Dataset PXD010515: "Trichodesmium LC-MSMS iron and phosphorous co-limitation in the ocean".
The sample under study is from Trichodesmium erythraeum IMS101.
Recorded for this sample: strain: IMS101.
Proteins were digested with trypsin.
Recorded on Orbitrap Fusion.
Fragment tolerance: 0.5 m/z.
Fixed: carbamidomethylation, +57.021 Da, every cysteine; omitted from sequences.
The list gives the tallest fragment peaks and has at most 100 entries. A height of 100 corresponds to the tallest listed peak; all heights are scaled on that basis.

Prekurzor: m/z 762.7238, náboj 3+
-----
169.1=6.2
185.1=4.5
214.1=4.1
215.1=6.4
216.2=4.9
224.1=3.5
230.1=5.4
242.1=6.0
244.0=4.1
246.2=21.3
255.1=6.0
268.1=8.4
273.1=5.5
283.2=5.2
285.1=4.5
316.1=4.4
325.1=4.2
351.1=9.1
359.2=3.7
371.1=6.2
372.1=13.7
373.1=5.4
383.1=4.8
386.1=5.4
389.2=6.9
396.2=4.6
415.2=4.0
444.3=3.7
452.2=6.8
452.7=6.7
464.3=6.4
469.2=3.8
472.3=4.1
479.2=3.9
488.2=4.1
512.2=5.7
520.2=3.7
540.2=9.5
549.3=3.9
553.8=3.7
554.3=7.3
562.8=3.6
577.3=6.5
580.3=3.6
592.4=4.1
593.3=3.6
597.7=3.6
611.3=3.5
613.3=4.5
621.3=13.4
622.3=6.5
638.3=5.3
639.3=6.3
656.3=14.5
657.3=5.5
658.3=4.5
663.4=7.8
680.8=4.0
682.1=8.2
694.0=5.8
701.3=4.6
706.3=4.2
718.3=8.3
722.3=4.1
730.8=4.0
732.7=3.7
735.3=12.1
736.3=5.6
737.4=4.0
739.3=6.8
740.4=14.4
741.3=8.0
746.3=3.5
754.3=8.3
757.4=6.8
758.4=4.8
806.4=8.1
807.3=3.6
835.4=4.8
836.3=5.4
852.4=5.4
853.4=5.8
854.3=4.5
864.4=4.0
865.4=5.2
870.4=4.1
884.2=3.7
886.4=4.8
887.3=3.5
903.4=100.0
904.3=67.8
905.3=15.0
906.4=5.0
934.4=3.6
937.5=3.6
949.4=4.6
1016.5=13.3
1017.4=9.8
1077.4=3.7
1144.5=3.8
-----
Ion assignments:
| m/z | ion |
|---|---|
| 246.2 | y2 |
| 621.3 | y5 |
| 735.3 | y6 |
| 806.4 | y7 |
| 903.4 | y8 |
| 1016.5 | y9 |
| 1144.5 | y10 |
| 242.1 | b2 |
| 389.2 | b3 |
| 656.3 | b6 |
| 757.4 | b7 |
| 870.4 | b8 |
| 718.3 | y6-NH3 |
| 224.1 | b2-H2O |
| 371.1 | b3-H2O |
| 372.1 | b3-NH3 |
| 469.2 | b4-NH3 |
| 540.2 | b5-NH3 |
| 638.3 | b6-H2O |
| 639.3 | b6-NH3 |
| 739.3 | b7-H2O |
| 740.4 | b7-NH3 |
| 852.4 | b8-H2O |
| 214.1 | a2 |
| 622.3 | y5 isotope |
| 657.3 | b6 isotope |
| 736.3 | y6 isotope |
| 741.3 | b7-NH3 isotope |
| 807.3 | y7 isotope |
| 904.3 | y8 isotope |
| 1017.4 | y9 isotope |
Candidate: QLM(ox)PAVTIGNTQIPANPYDAR
ID confidence: firm, 99%
Modified residues: oxidation on M3
Formula: C99H160N28O32S
Error: +0.9 ppm
Backbone bonds with an ion: 12 of 20
Protein: Peptidase S8 and S53, subtilisin, kexin, sedolisin (Tery_2362, Q112J2)
Residues: 412-432
Precursor neutral mass: 2285.150 Da